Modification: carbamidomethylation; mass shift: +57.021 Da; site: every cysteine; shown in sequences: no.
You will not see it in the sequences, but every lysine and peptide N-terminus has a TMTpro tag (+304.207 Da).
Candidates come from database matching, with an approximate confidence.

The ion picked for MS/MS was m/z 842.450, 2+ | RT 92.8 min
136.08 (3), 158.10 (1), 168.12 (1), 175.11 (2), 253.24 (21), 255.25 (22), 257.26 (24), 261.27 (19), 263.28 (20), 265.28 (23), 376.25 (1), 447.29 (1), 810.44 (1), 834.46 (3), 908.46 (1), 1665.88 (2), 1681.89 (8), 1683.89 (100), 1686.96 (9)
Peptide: AALTDNLNQYTR
Confidence in the match: 0.90
Molecular formula: C66[13C]7H119N19[15N]2O24; Matched intensity: 41%; Neutral mass: 1682.885 Da; Residues whose order the peaks leave open: L3-D5, N6-R12
Fragment annotation:
136.08 3 Y immonium
158.10 1 y1-NH3
168.12 1 unknown
175.11 2 unknown
253.24 21 unknown
255.25 22 unknown
257.26 24 unknown
261.27 19 unknown
263.28 20 unknown
265.28 23 unknown
376.25 1 b1
447.29 1 b2
810.44 1 unknown
834.46 3 unknown
908.46 1 y7
1665.88 2 unknown
1681.89 8 unknown
1683.89 100 precursor
1686.96 9 unknown

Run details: Sample from Cricetulus griseus. The sample: run type: fraction series; strain: CHO-K1 GS; material: cells; extract: tryptic peptides, high pH reversed-phase fraction; fraction: fraction 3. Proteolytic enzyme: trypsin. Mass spectrometer: timsTOF Pro.